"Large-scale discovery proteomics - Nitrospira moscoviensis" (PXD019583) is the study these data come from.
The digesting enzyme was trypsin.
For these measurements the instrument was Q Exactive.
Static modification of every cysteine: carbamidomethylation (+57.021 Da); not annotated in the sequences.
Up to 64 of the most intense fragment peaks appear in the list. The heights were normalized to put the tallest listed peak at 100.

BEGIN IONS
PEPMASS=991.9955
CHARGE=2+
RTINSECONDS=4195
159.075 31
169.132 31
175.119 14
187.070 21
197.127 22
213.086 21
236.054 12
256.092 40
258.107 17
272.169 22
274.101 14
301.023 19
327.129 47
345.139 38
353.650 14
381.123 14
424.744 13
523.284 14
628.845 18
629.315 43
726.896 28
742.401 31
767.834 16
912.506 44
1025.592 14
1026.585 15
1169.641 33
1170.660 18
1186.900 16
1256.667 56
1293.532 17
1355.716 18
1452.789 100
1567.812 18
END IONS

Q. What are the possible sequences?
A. {"DASAADPVSGSIAVIGHYPR": 0.99}

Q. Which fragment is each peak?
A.
175.119 y_1
272.169 y_2
629.315 y_5
742.401 y_6
912.506 y_8
1025.592 y_9
1169.641 y_11
1256.667 y_12
628.845 y_12++
1452.789 y_14
726.896 y_14++
1567.812 y_15
187.070 b_2
274.101 b_3
345.139 b_4
256.092 b_3-H2O
327.129 b_4-H2O
159.075 a_2
169.132 int PV-CO
197.127 int PV
213.086 int DP
258.107 int AAD

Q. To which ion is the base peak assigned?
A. Ion y_14 is the peak at m/z 1452.789: the last 14 residues (PVSGSIAVIGHYPR), charge 1+.